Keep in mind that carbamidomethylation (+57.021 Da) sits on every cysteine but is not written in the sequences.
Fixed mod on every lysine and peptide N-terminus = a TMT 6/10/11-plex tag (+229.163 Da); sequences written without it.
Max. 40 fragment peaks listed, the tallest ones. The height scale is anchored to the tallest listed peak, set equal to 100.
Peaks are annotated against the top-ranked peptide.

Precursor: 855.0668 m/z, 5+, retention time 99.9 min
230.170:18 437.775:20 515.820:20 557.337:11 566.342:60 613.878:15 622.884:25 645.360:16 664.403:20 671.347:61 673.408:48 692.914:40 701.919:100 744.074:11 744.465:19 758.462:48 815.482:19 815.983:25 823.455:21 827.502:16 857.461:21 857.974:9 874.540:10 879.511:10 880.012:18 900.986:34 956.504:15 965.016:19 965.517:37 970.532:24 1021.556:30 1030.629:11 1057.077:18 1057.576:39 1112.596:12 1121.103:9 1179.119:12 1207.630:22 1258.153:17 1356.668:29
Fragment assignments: {"701.919": "b10++", "671.347": "y6", "566.342": "b7++", "673.408": "b9++", "758.462": "b11++", "692.914": "b10-H2O++", "1057.576": "y18++ 13C", "965.517": "y16++ 13C", "900.986": "y15++", "1021.556": "y17++", "1356.668": "y13", "815.983": "b12++ 13C", "622.884": "b8++", "970.532": "y9", "515.820": "b6++", "664.403": "b9-H2O++", "437.775": "b4++", "965.016": "y16++", "815.482": "b12++", "1057.077": "y18++", "230.170": "tag ion", "880.012": "b13++ 13C", "613.878": "b8-H2O++", "956.504": "y16-NH3++", "1112.596": "y19-NH3++", "557.337": "b7-H2O++", "1030.629": "b6", "879.511": "b13++", "874.540": "b4", "1121.103": "y19++"}
Candidate sequences:
  KATDGVTLTGINQTGDQALQSKPSSDLSVPSNPTR	very high
Mods: only the fixed ones; Calculated monoisotopic mass: 4270.3013 Da; Error: -0.9 ppm; Explained intensity: 84%; Bonds covered: 17 of 34; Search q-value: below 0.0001; Protein match: Protein kinase C and casein kinase substrate in neurons 2 (PACSIN2, A0ABI7Y6R8); Protein's organism: Felis catus; Measured neutral mass: 4270.298 Da; Order taken from the database: K1-D4, G5-V6, T14-D16, S21-K22, P23-D26, L27-V29, P30-R35

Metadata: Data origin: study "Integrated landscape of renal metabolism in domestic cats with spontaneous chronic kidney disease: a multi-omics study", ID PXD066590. Source organism: Felis catus. Proteins were subjected to digestion with trypsin. Instrument used: Orbitrap Fusion Lumos.